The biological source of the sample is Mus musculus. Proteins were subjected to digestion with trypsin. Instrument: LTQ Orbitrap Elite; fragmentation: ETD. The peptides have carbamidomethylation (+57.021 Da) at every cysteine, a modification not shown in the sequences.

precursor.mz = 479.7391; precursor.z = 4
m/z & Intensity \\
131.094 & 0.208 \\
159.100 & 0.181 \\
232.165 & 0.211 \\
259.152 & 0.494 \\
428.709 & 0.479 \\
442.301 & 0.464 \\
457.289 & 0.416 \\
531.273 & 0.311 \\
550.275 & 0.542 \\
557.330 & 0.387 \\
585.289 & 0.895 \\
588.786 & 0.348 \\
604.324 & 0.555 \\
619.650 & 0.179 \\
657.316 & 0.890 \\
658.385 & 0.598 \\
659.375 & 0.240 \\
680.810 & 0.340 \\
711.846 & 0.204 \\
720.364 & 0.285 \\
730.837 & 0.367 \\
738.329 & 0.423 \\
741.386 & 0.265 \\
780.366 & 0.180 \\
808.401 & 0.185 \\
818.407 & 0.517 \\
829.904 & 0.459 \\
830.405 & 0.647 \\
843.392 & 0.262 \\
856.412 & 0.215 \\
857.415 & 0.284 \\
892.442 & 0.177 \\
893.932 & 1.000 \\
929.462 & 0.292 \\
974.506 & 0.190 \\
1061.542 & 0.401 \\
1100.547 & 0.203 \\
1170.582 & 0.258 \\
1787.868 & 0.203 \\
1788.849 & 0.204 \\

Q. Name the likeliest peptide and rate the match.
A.
- LTLPDTCRSDHM(ox)VVQK - high, 99%

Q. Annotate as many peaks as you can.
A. {"z(1)": 131.094, "c(2)": 232.165, "z(2)": 259.152, "z(7)++": 428.709, "c(4)": 442.301, "z(4)": 457.289, "c(9)++": 531.273, "z(9)++": 550.275, "c(5)": 557.330, "c(10)++": 588.786, "z(5)": 604.324, "c(11)++": 657.316, "z(11)++": 680.810, "c(12)++": 730.837, "z(12)++": 738.329, "z(6)": 741.386, "c(13)++": 780.366, "c(7)": 818.407, "c(14)++": 829.904, "c(14)++ isotope": 830.405, "z(14)++": 843.392, "z(7)": 856.412, "z(7)+H": 857.415, "c(15)++": 893.932, "c(8)": 974.506, "c(9)": 1061.542, "z(9)+H": 1100.547}

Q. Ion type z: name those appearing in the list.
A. z1, z2, z4, z5, z6, z7, z9, z11, z12 and z14.

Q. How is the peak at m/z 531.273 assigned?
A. The peak at m/z 531.273 is the ion c(9)++, which here means the first 9 residues (LTLPDTCRS), charge 2+.

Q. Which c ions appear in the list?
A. c2, c4, c5, c7, c8, c9, c10, c11, c12, c13, c14 and c15.

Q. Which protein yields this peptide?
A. AP-3 complex subunit beta-2 (Ap3b2, Q9JME5), residues 999 to 1014.